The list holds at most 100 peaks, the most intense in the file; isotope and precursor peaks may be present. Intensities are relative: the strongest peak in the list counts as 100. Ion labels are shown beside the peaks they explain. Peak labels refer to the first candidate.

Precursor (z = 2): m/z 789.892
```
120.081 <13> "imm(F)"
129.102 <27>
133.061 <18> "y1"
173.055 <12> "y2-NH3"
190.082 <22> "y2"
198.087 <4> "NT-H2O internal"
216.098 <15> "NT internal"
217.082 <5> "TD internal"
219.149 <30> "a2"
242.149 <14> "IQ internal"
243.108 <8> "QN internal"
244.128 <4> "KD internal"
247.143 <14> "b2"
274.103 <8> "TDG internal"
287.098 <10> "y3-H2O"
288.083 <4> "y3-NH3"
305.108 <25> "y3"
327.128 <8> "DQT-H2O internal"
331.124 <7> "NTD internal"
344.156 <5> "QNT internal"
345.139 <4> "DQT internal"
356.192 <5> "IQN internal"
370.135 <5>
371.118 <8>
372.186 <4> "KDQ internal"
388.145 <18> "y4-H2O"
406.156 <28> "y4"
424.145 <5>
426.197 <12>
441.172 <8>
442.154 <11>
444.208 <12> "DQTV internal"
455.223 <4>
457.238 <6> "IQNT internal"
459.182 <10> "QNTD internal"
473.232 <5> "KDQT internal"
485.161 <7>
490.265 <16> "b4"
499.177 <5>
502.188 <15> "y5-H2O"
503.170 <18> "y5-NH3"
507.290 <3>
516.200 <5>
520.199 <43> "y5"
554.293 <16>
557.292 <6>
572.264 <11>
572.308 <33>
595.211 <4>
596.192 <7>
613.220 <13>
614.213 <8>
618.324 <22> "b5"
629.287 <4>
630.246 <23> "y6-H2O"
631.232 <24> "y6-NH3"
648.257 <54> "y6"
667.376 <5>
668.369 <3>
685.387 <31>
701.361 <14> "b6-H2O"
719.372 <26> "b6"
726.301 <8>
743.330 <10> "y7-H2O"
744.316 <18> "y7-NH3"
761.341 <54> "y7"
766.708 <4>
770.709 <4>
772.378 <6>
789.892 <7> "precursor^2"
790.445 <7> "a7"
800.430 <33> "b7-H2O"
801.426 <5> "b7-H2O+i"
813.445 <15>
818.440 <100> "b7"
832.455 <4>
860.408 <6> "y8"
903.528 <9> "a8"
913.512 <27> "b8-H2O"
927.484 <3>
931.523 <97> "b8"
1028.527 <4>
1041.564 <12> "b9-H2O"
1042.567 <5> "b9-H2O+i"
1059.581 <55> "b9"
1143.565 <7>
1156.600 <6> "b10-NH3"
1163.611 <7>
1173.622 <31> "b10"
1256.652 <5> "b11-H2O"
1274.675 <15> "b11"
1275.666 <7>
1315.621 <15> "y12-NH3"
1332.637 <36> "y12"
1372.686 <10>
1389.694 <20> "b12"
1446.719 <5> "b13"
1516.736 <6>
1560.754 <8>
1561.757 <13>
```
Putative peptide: FVKDQTVIQNTDGN, 99%
Share of listed intensity explained: 77%
Cleavages seen: 11 of 13
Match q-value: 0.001
Measured neutral mass: 1577.769 Da
Order not shown by the fragments: F1-V2, K3-D4

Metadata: The sample derives from Homo sapiens. Sample details: strain: C8166; material: T cell line cells; treatment: uninfected; extract: HLA class I-bound peptides (W6/32 immunoprecipitation). No protease step here; the peptides were measured undigested. Instrument used: Orbitrap Fusion Lumos.